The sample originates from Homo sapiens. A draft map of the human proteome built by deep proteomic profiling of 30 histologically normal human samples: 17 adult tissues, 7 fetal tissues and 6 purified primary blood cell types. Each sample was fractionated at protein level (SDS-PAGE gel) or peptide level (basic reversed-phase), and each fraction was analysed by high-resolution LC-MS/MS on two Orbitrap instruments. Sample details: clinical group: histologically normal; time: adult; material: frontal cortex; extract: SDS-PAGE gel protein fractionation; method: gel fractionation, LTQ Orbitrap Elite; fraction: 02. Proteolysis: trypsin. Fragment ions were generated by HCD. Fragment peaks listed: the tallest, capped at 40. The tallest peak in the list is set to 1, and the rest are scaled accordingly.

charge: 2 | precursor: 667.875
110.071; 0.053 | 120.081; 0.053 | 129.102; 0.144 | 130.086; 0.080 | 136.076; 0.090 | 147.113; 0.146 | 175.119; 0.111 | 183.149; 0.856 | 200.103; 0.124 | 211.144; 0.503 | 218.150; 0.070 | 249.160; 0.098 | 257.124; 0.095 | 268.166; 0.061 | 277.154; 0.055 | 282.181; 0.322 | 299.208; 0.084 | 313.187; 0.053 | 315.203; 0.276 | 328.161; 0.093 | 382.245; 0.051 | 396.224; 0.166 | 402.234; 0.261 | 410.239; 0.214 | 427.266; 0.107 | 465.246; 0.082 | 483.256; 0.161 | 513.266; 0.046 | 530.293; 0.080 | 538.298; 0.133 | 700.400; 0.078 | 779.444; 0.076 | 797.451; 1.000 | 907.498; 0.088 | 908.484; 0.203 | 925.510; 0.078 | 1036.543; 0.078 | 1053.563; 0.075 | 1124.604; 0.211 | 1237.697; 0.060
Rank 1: PLAQQPGLQSPAK (99%)
Modifications: none; Chemical formula: C59H99N17O18; Calculated mass: 1333.7354 Da; Cleavages seen: 11 of 12; Taxon: Homo sapiens; Precursor neutral mass: 1333.735 Da; Stretches of unproven order: G7-L8
Assignments: 129.102 y1-H2O; 130.086 y1-NH3; 147.113 y1; 183.149 a2; 200.103 internal-AQ; 211.144 b2; 218.150 y2; 257.124 internal-QQ; 268.166 internal-PGL; 282.181 b3; 313.187 y6-H2O^2; 315.203 y3; 328.161 internal-AQQ; 382.245 a4; 396.224 internal-QPGL; 402.234 y4; 410.239 b4; 483.256 internal-PGLQS; 513.266 y5-NH3; 530.293 y5; 538.298 b5; 700.400 y7; 779.444 y8-H2O; 797.451 y8; 907.498 y9-H2O; 908.484 y9-NH3; 925.510 y9; 1036.543 y10-NH3; 1053.563 y10; 1124.604 y11; 1237.697 y12